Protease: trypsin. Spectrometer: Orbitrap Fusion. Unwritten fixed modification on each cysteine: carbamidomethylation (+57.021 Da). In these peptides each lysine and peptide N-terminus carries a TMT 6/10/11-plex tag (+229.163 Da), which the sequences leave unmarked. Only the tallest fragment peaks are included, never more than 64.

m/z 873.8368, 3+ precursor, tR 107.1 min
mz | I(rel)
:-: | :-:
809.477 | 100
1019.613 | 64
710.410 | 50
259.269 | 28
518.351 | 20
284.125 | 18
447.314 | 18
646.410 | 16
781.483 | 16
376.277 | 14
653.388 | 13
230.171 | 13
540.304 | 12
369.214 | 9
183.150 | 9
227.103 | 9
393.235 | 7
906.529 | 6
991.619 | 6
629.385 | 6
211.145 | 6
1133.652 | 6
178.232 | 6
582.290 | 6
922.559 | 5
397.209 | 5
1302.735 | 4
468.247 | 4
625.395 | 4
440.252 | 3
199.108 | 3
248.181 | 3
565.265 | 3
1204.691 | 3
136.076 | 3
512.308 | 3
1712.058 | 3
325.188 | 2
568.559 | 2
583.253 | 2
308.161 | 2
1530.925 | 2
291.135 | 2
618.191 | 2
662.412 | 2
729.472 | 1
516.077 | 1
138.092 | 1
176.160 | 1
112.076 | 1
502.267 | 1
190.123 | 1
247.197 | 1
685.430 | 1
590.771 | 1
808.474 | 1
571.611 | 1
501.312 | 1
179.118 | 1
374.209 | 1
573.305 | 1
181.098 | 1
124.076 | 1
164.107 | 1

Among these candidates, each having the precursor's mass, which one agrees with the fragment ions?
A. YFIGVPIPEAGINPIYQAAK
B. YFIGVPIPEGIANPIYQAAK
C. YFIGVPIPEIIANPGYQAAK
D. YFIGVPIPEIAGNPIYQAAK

B, peptide YFIGVPIPEGIANPIYQAAK.

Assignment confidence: 0.99
Matched peaks:
mz,ion
136.076,Imm-Y
183.150,internal PI-CO
199.108,internal PE-CO
211.145,internal PI
227.103,internal PE
230.171,cleaved tag
284.125,internal PEG
325.188,internal NPI
374.209,internal PIY
376.277,y1
393.235,b1
397.209,internal IPEG
447.314,y2
468.247,internal PEGIA
502.267,internal PIYQ
512.308,a2
518.351,y3
540.304,b2
573.305,internal PIYQA
582.290,internal PEGIAN
625.395,a3
629.385,y4-NH3
646.410,y4
653.388,b3
710.410,b4
781.483,a5
809.477,b5
906.529,b6
922.559,y6
991.619,a7
1019.613,b7
1133.652,y8
1204.691,y9
1302.735,b10